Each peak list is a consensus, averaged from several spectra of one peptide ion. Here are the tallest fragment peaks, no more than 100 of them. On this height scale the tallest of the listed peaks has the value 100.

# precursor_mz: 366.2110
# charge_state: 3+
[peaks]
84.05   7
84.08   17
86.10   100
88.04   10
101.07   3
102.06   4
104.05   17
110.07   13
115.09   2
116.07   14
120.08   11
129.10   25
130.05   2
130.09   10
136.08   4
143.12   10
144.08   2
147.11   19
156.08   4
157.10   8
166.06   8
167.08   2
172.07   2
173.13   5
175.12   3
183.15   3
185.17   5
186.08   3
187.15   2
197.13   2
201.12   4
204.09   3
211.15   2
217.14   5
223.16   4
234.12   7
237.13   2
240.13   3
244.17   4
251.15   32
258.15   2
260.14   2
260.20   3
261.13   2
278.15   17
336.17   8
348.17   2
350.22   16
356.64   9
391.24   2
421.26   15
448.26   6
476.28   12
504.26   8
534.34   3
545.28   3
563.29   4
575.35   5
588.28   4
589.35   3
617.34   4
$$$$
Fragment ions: 147.11 y1 +K; 278.15 y2 +M; 391.24 y3 +I; 448.26 y4 +G; 563.29 y5 +D; 251.15 b2 +LH; 350.22 b3 +V; 421.26 b4 +A; 534.34 b5 +L; 129.10 y1-H2O; 130.09 y1-NH3; 260.14 y2-H2O; 261.13 y2-NH3; 545.28 y5-H2O; 223.16 a2; 237.13 int(HV); 84.08 imm K-NH3; 86.10 imm L/I; 88.04 imm D; 104.05 imm M; 110.07 imm H
Call: LHVALDGIMK
Conf.: 99%
Close rivals: none in contention
Species: Escherichia coli
Stretches of unproven order: L1-H2

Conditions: Organism(s): Escherichia coli. The fragments were produced by HCD.